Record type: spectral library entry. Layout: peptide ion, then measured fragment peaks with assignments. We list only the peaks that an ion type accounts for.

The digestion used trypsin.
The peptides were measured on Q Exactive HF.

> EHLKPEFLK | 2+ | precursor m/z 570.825
110.069 5 imm. H
129.102 8 y1-H2O+
147.112 4 y1+
227.104 9 internal-PE
249.098 23 b2-H2O+
251.150 4 internal-HL
260.195 5 y2+
267.108 32 b2+
362.183 13 b3-H2O+
374.174 13 internal-PEF
380.195 19 b3+
407.263 6 y3+
487.257 5 internal-PEFL
490.272 6 b4-H2O+
497.773 5 b8++
506.300 18 y8++
508.287 5 b4+
561.818 100 precursor-H2O++
615.348 12 y5-H2O+
633.362 44 y5+
716.367 5 b6-H2O+
734.385 6 b6+
743.448 5 y6-H2O+
761.462 34 y6+
863.428 9 b7-H2O+
874.550 38 y7+
881.461 8 b7+
976.527 16 b8-H2O+
994.533 11 b8+
994.570 7 y8-NH3+
Match confidence: 99%